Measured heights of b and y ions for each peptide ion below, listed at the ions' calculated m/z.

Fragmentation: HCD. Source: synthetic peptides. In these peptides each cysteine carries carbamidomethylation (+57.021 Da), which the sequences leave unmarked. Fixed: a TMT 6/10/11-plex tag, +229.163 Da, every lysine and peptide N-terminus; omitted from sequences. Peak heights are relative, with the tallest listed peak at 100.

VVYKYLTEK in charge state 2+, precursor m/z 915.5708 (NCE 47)
[329.24,100] b1
[376.28,24] y1
[428.31,60] b2
[505.32,11] y2
[591.37,27] b3
[606.37,9] y3
[620.39,9] y6++
[719.45,9] y4
[882.51,7] y5
[948.63,14] b4
[1111.69,6] b5
[1224.78,2] b6

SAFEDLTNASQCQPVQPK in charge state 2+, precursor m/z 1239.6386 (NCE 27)
[473.33,100] y2
[601.39,20] y3
[664.35,7] b4
[779.38,27] b5
[797.51,40] y5
[1107.55,7] b8
[1178.59,13] b9

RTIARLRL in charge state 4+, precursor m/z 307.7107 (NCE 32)
[132.10,5] y1
[193.64,19] b1++
[244.16,22] b2++
[276.52,27] b5+++
[288.20,54] y2
[300.71,16] b3++
[314.72,100] y5++
[336.22,13] b4++
[366.25,12] b7+++
[371.26,44] y6++
[401.29,36] y3
[414.27,7] b5++
[421.78,35] y7++
[470.82,17] b6++
[487.32,4] b2
[600.40,3] b3
[671.44,3] b4

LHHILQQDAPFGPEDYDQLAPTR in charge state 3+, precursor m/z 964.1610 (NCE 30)
[175.12,6] y1
[309.19,35] b3++
[343.25,13] b1
[365.73,28] b4++
[373.22,25] y3
[422.27,17] b5++
[444.26,16] y4
[480.31,31] b2
[486.30,21] b6++
[550.33,14] b7++
[557.34,7] y5
[607.85,70] b8++
[617.37,46] b3
[643.36,33] b9++
[652.81,6] y11++
[681.32,1] y12++
[685.40,33] y6
[691.89,10] b10++
[730.46,38] b4
[765.42,4] b11++
[793.94,3] b12++
[800.43,10] y7
[803.38,14] y14++
[843.54,25] b5
[963.49,64] y8
[964.50,100] b15++
[971.60,11] b6
[1078.52,17] y9
[1099.66,5] b7
[1207.56,7] y10
[1214.68,29] b8
[1285.72,23] b9
[1304.61,38] y11
[1361.63,47] y12
[1508.70,19] y13
[1529.84,2] b11
[1586.86,2] b12
[1605.75,47] y14
[1676.79,8] y15
[1791.82,6] y16
[1919.88,2] y17

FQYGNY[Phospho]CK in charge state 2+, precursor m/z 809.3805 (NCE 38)
[376.28,44] y1
[377.24,83] b1
[505.30,100] b2
[536.31,28] y2
[668.36,34] b3
[725.38,15] b4
[779.34,14] y3
[839.42,22] b5
[893.38,10] y4
[950.40,40] y5
[1082.45,6] b6
[1113.46,27] y6
[1242.49,5] b7

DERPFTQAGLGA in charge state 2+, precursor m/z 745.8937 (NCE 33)
[147.08,25] y2
[260.16,9] y3
[317.18,3] y4
[345.20,69] b1
[474.24,19] b2
[488.26,6] b6++
[516.28,6] y6
[552.29,28] b7++
[573.80,28] y11++
[587.81,25] b8++
[616.32,100] b9++
[617.33,22] y7
[630.34,12] b3
[672.86,38] b10++
[701.37,22] b11++
[1017.55,6] y10
[1103.57,3] b7
[1146.59,28] y11
[1231.63,9] b9

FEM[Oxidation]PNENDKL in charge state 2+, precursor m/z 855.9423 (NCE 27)
[377.24,22] b1
[489.36,100] y2
[506.28,42] b2
[603.31,6] y8++
[604.39,6] y3
[653.32,42] b3
[718.43,13] y4
[790.39,28] b9++
[993.45,7] b6
[1058.57,51] y7
[1205.60,15] y8
[1222.52,47] b8
[1334.65,7] y9

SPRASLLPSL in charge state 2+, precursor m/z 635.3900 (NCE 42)
[132.10,9] y1
[219.13,50] y2
[316.19,100] y3
[317.20,40] b1
[364.72,47] b5++
[421.26,59] b6++
[429.27,5] y4
[477.80,47] b7++
[526.33,21] b8++
[542.35,1] y5
[569.84,14] b9++
[570.36,13] b3
[641.39,4] b4
[700.42,5] y7
[728.43,16] b5
[841.51,42] b6
[953.58,11] y9
[954.59,33] b7